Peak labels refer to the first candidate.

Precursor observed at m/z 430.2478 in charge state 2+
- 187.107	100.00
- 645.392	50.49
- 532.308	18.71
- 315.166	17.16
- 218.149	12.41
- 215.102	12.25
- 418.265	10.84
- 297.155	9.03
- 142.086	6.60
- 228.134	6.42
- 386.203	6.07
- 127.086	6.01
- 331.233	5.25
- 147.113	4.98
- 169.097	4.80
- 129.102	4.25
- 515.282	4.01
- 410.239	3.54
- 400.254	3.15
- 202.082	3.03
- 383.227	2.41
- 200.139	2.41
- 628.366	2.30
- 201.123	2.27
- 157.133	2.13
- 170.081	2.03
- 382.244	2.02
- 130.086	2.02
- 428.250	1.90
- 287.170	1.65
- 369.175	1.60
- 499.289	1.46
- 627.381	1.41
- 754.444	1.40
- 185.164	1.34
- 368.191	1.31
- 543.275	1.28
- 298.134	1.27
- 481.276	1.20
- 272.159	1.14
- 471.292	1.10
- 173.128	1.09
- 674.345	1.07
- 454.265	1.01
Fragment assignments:
  147.113 y1 +K
  218.149 y2 +A
  331.233 y3 +L
  418.265 y4 +S
  532.308 y5 +N
  645.392 y6 +L
  215.102 b2 +DV
  129.102 y1-H2O
  130.086 y1-NH3
  200.139 y2-H2O
  201.123 y2-NH3
  400.254 y4-H2O
  515.282 y5-NH3
  627.381 y6-H2O
  628.366 y6-NH3
  187.107 a2
  202.082 internal NS
  228.134 internal LN
  272.159 internal SLA
  297.155 internal LNS-H2O
  315.166 internal LNS
  386.203 internal NSLA
  428.250 internal LNSL
Sequence: DVLNSLAK
P(correct): 0.99
Other candidates: none
Modified residues: none
Matched intensity: 86%
Backbone bonds with an ion: 6 of 7
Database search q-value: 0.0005
Stretches of unproven order: D1-V2

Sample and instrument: The study provides deep-scale proteomes of cell lines used in SARS-CoV-2 research (Calu-3, Caco-2, ACE2-transfected A549 and Vero E6) and follows proteome changes in Vero E6 cells on viral infection. It also builds spectral libraries for DIA and PRM assays of SARS-CoV-2 proteins. Protease: trypsin. Instrument | Orbitrap Fusion Lumos.